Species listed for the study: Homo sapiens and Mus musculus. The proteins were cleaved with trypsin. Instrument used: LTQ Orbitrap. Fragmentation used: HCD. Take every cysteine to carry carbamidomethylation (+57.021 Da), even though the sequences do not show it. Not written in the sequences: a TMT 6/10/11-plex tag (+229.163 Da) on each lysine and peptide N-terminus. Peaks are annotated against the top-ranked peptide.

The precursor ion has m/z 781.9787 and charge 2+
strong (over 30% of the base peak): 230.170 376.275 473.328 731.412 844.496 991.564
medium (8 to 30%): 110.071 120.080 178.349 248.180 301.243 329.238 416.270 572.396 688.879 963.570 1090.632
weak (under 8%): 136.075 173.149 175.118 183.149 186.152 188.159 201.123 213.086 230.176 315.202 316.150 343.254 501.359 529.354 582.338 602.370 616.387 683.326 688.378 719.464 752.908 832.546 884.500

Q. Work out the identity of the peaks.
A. 376.275 (y1 +K); 473.328 (y2 +P); 572.396 (y3 +V); 719.464 (y4 +F); 832.546 (y5 +L); 329.238 (b1 +V); 416.270 (b2 +S); 529.354 (b3 +I); 616.387 (b4 +S); 731.412 (b5 +D); 844.496 (b6 +L); 991.564 (b7 +F); 1090.632 (b8 +V); 301.243 (a1); 501.359 (a3); 963.570 (a7); 201.123 (int(SI)); 316.150 (int(ISD)); 120.080 (imm(F)); 230.170 (tag ion)

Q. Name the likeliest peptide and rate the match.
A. VSISDLFVPK (99%)

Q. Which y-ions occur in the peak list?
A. y1, y2, y3, y4 and y5.